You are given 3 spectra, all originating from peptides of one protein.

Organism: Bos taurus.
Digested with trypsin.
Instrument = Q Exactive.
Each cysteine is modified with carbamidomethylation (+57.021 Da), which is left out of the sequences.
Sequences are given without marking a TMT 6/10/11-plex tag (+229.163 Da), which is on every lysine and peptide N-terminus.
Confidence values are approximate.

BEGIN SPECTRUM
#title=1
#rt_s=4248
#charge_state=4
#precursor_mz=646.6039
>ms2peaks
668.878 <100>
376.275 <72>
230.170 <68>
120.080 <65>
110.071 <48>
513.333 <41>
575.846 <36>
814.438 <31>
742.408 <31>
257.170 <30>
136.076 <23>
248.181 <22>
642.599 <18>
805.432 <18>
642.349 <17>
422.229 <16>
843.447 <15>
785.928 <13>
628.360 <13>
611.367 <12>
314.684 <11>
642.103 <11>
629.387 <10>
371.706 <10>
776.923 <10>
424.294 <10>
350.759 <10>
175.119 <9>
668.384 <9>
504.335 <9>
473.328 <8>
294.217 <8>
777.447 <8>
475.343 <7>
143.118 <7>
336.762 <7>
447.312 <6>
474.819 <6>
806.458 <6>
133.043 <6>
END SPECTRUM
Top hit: KIFTSDADFSGITNDHK, 0.99
Peak assignments:
110.07 → imm. H
120.08 → imm. F
230.17 → whole tag
257.17 → y2++
294.22 → b1++
314.68 → y3++
350.76 → b2++
371.71 → y4++
376.28 → y1
422.23 → y5++
424.29 → b3++
474.82 → b4++
513.33 → y2
575.85 → b6++
611.37 → b7++
628.36 → y3
642.10 → p-H2O++++
642.35 → p-NH3++++
642.60 → p-NH3++++ isotope
668.88 → b8++
742.41 → y4
776.92 → b10-H2O++
785.93 → b10++
805.43 → b11-H2O++
814.44 → b11++
843.45 → y5

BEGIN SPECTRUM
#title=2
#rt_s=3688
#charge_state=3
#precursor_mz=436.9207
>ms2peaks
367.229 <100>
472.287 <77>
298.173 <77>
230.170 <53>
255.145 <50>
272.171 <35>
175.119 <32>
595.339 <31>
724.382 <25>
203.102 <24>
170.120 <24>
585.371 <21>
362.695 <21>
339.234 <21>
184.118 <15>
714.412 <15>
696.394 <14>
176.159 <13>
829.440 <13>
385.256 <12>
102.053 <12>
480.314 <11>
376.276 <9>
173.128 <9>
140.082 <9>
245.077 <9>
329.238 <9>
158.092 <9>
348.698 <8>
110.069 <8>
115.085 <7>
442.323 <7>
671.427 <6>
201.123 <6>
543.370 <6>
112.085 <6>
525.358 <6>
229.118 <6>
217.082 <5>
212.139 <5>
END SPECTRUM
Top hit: HIDELSLPR, 0.99
Peak assignments:
110.07 → imm. H
112.09 → imm. R-NH3
158.09 → y1-NH3
173.13 → int LS-CO
175.12 → y1
184.12 → b1++
201.12 → int LS
217.08 → int DE-CO
229.12 → int ID
230.17 → whole tag
245.08 → int DE
255.15 → y2-NH3
272.17 → y2
298.17 → b3++
339.23 → a1
362.70 → b4++
367.23 → b1
385.26 → y3
472.29 → y4
480.31 → b2
585.37 → y5
595.34 → b3
714.41 → y6
724.38 → b4
829.44 → y7

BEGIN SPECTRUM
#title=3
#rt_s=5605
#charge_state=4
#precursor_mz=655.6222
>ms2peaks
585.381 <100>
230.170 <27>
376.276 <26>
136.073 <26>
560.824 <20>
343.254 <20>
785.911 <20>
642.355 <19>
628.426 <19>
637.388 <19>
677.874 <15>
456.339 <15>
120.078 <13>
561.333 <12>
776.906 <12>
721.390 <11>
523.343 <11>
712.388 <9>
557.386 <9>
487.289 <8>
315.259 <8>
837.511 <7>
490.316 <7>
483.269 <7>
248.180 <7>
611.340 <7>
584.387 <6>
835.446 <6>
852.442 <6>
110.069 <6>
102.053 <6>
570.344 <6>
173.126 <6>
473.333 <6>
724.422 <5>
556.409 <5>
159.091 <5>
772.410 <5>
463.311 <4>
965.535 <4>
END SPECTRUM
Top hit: KDAEAFYASEVLSINFK, 0.99
Peak assignments:
120.08 → imm. F
136.07 → imm. Y
230.17 → whole tag
376.28 → y1
487.29 → b5++
523.34 → y2
560.82 → b6++
637.39 → y3
642.36 → b7++
677.87 → b8++
712.39 → b9-H2O++
721.39 → b9++
776.91 → b10-H2O++
785.91 → b10++
835.45 → b11++
837.51 → y5

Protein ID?
Endopin 2C (Q32T06).

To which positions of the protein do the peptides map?
KDAEAFYASEVLSINFK (149-165), HIDELSLPR (300-308), KIFTSDADFSGITNDHK (328-344).

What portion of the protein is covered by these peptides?
43/414 residues (10%).